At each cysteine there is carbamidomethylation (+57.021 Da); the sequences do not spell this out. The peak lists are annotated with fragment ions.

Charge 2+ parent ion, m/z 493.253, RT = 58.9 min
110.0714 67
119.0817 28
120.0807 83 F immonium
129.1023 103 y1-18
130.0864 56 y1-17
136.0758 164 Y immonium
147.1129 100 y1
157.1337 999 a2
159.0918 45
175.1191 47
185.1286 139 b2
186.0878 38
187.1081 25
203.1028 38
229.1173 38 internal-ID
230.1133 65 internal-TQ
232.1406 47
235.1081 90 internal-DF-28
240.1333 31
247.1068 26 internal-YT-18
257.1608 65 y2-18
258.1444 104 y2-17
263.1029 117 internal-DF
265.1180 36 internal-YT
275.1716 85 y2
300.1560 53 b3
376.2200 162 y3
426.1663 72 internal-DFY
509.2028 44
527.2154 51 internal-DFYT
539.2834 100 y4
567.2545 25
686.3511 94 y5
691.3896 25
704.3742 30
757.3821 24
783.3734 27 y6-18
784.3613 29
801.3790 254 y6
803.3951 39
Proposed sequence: AIDFYTQK [99%]
Calculated mass: 984.4916 Da
Intensity explained: 84%
Protein: 26S proteasome non-ATPase regulatory subunit 1 (A0A8R2AM35)
Protein positions: 105-112
Organism: Bombyx mori
Neutral mass: 984.491 Da

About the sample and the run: Organism: Bombyx mori. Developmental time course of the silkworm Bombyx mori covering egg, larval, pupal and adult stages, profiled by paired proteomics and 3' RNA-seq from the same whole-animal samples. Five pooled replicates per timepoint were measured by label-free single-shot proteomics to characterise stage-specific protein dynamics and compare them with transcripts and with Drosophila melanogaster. Sample conditions: material: whole animal; time: egg, freshly laid (white); stage: egg. Proteins were cut into peptides with trypsin. Recorded with HCD fragmentation (instrument: Orbitrap Exploris 480).